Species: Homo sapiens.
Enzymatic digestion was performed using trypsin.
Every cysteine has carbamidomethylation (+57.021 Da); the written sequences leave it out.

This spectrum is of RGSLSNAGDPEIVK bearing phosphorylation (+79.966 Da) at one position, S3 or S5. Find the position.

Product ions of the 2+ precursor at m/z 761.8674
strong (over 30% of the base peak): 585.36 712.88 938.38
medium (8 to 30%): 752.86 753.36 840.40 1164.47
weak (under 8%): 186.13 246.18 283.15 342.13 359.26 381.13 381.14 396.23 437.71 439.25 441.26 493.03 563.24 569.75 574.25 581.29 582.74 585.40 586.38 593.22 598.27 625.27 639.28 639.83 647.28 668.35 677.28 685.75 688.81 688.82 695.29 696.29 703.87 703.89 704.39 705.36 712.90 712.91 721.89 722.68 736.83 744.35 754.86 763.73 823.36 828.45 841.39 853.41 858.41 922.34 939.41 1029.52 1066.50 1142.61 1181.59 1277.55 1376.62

The modification is on S3: RGS(+79.97)LSNAGDPEIVK. A modification at S3 accounts for b3 at 381.13, y10 at 1029.52 and y11 at 1142.61, whereas one at S5 does not.

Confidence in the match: high
Interpreted peaks: 186.13 a2 | 246.18 y2 | 283.15 b3-H3PO4 | 342.13 DPE internal | 359.26 y3 | 381.13 b3 | 396.23 b4-H3PO4 | 439.25 PEIV internal | 563.24 b5-H2O | 582.74 b11++ | 585.36 y5 | 639.28 b12++ | 639.83 b13-H3PO4++ | 668.35 b7-H3PO4 | 677.28 b6-H2O | 688.82 b13++ | 695.29 b6 | 712.88 prec-H3PO4++ | 752.86 prec-H2O++ | 753.36 prec-NH3++ | 828.45 y8 | 840.40 b9-H3PO4 | 938.38 b9 | 1029.52 y10 | 1066.50 b11-H3PO4 | 1142.61 y11 | 1164.47 b11 | 1277.55 b12 | 1376.62 b13